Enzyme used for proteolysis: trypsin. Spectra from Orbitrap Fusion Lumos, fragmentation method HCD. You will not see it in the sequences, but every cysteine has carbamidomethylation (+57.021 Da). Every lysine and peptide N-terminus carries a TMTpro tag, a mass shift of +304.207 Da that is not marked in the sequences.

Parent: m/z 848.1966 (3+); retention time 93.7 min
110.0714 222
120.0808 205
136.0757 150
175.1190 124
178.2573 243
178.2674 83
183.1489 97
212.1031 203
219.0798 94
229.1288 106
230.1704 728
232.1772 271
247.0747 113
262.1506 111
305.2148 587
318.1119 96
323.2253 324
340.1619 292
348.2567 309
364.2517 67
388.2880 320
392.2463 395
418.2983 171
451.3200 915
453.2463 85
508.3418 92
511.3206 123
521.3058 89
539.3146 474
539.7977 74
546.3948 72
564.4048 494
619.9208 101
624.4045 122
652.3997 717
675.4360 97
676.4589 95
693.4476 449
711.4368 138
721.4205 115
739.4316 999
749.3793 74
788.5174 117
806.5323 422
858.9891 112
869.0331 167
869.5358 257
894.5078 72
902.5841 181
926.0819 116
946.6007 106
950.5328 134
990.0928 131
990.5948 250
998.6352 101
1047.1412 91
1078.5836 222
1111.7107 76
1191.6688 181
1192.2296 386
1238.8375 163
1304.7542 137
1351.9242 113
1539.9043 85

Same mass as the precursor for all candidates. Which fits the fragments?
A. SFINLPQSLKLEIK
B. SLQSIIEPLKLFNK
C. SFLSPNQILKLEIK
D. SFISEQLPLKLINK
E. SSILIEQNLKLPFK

Option C. For the b and y ions, the match counts are 15 for A, 3 for B, 19 for C, 6 for D and 2 for E.

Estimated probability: 0.99
Assignments: 451.3200: y1 | 564.4048: y2 | 693.4476: y3 | 806.5323: y4 | 1238.8375: y5 | 619.9208: y5++ | 1351.9242: y6 | 676.4589: y6++ | 902.5841: y10++ | 392.2463: b1 | 539.3146: b2 | 652.3997: b3 | 739.4316: b4 | 950.5328: b6 | 1078.5836: b7 | 1191.6688: b8 | 1304.7542: b9 | 869.0331: b10++ | 990.0928: b12++ | 546.3948: y2-H2O | 675.4360: y3-H2O | 788.5174: y4-H2O | 521.3058: b2-H2O | 721.4205: b4-H2O | 364.2517: a1 | 511.3206: a2 | 624.4045: a3 | 711.4368: a4 | 212.1031: internal PN | 340.1619: internal PNQ | 453.2463: internal PNQI | 998.6352: internal PNQILK | 120.0808: imm F | 305.2148: cleaved tag | 869.5358: b10++ isotope | 990.5948: b12++ isotope